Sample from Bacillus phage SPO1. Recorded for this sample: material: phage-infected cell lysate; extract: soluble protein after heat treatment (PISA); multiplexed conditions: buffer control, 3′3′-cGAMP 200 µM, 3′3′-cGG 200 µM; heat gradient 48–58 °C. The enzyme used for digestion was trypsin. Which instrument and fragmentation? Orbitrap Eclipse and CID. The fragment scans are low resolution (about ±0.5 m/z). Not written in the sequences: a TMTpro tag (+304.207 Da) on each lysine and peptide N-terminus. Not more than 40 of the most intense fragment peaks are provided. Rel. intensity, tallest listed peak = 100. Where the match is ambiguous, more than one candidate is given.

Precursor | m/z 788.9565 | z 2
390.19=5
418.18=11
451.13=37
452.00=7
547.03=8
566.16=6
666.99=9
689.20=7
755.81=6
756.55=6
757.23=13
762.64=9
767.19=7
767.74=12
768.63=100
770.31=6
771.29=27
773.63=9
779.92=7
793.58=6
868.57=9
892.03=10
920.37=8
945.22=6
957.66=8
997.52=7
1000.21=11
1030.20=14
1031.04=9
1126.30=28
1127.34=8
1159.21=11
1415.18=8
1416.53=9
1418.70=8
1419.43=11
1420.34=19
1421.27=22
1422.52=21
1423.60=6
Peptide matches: {"IEYSLTDK": "highly likely"}
Monoisotopic mass: 1575.9005 Da
Error: -1.3 ppm
Order not shown by the fragments: Y3-L5
Peak identities:
390.19  a1
418.18  b1
451.13  y1
452.00  y1 isotope
547.03  b2
566.16  y2
666.99  y3
1030.20  y6
1031.04  y6 isotope
1126.30  b7
1127.34  b7 isotope
1159.21  y7